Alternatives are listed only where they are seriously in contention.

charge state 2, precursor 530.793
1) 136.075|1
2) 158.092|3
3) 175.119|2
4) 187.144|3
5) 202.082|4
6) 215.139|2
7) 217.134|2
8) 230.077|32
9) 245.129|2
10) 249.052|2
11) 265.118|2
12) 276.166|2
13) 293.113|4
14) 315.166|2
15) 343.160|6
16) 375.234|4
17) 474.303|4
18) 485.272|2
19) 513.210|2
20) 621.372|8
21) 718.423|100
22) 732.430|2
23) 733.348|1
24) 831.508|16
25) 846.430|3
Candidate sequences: {"[Carbamidomethyl]-GDLPFVVTR": "leaning, 65%", "GD[Carbamidomethyl]LPFVVTR": "doubtful, 10%", "none of these": "doubtful, 25%"}
Positional isomers that this scan does not fully resolve.
Measured neutral mass: 1059.571 Da
Identified fragments, taking the likeliest candidate:
ion	m/z
y1-NH3+	158.092
y1+	175.119
a2+	202.082
internal PF-CO	217.134
b2+	230.077
internal PF	245.129
y2+	276.166
a3+	315.166
b3+	343.160
y3+	375.234
y4+	474.303
y5+	621.372
y6+	718.423
y7+	831.508

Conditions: The sample originates from Mus musculus. Conditions of this sample: material: CD4+ effector T cells; extract: Strep-Tactin affinity purification of PD-1 complexes. Protein cleavage by trypsin. These spectra were measured on Orbitrap Fusion Lumos. Multiply charged fragments may be listed at their singly charged m/z, since the data were charge-deconvoluted.